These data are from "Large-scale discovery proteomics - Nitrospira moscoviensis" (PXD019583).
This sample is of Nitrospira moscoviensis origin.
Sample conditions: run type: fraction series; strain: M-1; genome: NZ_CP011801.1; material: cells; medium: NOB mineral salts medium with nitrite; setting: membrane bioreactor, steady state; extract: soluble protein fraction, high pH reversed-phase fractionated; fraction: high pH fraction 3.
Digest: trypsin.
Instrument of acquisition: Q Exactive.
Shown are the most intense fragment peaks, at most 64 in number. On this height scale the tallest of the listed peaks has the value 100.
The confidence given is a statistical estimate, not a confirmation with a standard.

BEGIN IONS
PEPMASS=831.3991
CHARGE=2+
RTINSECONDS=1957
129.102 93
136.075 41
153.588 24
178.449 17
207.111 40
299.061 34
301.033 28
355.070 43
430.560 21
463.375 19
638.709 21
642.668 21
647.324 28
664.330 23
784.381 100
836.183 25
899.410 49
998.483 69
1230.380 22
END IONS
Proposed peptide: AYSDKVVDHFNNPR [90%]
PTMs: none
Molecular formula: C73H108N22O23
Theoretical neutral mass: 1660.7958 Da
Intensity explained: 49%
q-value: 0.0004
Protein's organism: Nitrospira moscoviensis
Neutral mass: 1660.784 Da
Fragment annotation:
136.075	immonium Y
207.111	a2
647.324	y5
664.330	b6
784.381	y6
899.410	y7
998.483	y8